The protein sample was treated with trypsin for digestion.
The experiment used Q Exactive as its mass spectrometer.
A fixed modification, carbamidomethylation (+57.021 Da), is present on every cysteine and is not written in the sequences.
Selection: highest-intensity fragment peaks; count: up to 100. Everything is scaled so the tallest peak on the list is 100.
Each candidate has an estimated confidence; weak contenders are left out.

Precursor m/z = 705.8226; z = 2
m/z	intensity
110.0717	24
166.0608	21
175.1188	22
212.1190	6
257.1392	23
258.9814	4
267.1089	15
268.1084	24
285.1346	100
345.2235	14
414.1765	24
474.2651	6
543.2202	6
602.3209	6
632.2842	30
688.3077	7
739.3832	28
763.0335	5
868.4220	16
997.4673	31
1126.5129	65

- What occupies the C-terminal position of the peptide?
  Residue: arginine (R).

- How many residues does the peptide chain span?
  11 residues in total.

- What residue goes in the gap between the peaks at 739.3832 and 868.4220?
  The residue mass of glutamate (E) is 129.0426, which matches the gap of 129.0388.

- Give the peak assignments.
  m/z 175.1188: y1 +R
m/z 345.2235: y3 +AV
m/z 474.2651: y4 +E
m/z 602.3209: y5 +Q
m/z 739.3832: y6 +H
m/z 868.4220: y7 +E
m/z 997.4673: y8 +E
m/z 1126.5129: y9 +E
m/z 632.2842: y10^2 +H
m/z 285.1346: b2 +FH
m/z 414.1765: b3 +E
m/z 543.2202: b4 +E
m/z 257.1392: a2
m/z 267.1089: HE internal
m/z 110.0717: H immonium

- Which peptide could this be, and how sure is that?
  FHEEEHQEAVR
ID confidence: near certain

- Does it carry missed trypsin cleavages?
  No, none.

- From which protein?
  Na+/H+ antiporter (MXAN_5112, Q1D257), residues 466 to 476.

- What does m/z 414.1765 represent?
  Peak m/z 414.1765 -> b3: the first 3 residues (FHE), charge 1+.

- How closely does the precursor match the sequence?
  m/z (calc) = 705.8235; error = -1.2 ppm.